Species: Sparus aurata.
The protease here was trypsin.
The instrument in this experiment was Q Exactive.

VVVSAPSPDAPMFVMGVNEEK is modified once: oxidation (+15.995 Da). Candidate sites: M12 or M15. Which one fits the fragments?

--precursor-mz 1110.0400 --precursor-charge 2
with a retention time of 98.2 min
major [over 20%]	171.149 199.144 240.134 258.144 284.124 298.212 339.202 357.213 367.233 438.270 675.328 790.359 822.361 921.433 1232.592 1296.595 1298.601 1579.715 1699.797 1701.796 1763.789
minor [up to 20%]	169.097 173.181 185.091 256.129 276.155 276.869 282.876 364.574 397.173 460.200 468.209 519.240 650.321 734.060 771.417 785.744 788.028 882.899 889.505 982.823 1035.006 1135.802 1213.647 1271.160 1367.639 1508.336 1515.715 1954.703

Evidence: y7 at 822.361 and y8 at 921.433. Fits M15. Does not fit M12. So it is M15: VVVSAPSPDAPMFVM(ox)GVNEEK.

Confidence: high
What each peak is: internal AP 169.097, a2 171.149, internal PS 185.091, b2 199.144, internal SAP 256.129, y2-H2O 258.144, y2 276.155, internal PDA 284.124, b3 298.212, internal VVSA 357.213, b4-H2O 367.233, internal PSPD 397.173, b5-H2O 438.270, internal PSPDA 468.209, y4 519.240, y6 675.328, y14++ 790.359, y7 822.361, y8 921.433, y11-CH4SO 1232.592, y11 1296.595, y12 1367.639, y14-CH4SO 1515.715, y14 1579.715, y16-CH4SO 1699.797, y16 1763.789